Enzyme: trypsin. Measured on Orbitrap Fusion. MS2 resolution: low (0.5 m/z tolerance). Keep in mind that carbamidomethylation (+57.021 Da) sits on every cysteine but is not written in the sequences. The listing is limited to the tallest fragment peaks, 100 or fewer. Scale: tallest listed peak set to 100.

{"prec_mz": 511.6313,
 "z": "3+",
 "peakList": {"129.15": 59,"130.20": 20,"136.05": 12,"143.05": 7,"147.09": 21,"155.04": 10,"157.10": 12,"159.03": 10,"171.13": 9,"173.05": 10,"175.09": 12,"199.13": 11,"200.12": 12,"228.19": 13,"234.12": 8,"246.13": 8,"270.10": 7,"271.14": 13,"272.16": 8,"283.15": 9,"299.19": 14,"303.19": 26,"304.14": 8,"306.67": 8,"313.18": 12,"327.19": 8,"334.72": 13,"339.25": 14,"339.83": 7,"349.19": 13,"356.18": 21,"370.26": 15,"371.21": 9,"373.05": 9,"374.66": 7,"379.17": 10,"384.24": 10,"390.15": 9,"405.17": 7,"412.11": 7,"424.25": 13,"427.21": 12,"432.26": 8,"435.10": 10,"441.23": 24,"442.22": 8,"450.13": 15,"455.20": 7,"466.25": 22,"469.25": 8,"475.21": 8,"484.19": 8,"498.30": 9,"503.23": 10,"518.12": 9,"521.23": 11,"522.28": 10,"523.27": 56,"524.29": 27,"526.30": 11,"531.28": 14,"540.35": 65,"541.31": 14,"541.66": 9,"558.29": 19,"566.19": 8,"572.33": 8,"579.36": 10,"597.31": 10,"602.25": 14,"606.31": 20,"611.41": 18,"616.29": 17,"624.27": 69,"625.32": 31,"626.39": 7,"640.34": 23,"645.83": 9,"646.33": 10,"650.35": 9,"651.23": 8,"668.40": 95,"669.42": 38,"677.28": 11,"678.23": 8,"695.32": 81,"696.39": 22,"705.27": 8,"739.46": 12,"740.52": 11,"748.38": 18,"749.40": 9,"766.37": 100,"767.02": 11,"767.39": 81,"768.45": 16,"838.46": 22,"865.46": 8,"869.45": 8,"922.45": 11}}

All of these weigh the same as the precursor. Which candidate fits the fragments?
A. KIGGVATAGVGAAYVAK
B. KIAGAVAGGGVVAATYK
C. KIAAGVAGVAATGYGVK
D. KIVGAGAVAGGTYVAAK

C
Matched b and y ions by option: 10 for A, 17 for B, 26 for C and 15 for D.

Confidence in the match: 99%
Assignments: 147.09 is y1, 246.13 is y2, 303.19 is y3, 466.25 is y4, 523.27 is y5, 624.27 is y6, 695.32 is y7, 766.37 is y8, 865.46 is y9, 922.45 is y10, 646.33 is y15++, 313.18 is b3, 157.10 is b3++, 441.23 is b5, 540.35 is b6, 611.41 is b7, 668.40 is b8, 334.72 is b8++, 838.46 is b10, 455.20 is b11++, 129.15 is y1-H2O, 228.19 is y2-H2O, 606.31 is y6-H2O, 374.66 is y8-H2O++, 384.24 is b4 or b9++, 424.25 is b5-NH3 or y9-H2O++, 136.05 is Y immonium, 442.22 is b5 isotope, 541.31 is b6 isotope, 625.32 is y6 isotope, 669.42 is b8 isotope, 696.39 is y7 isotope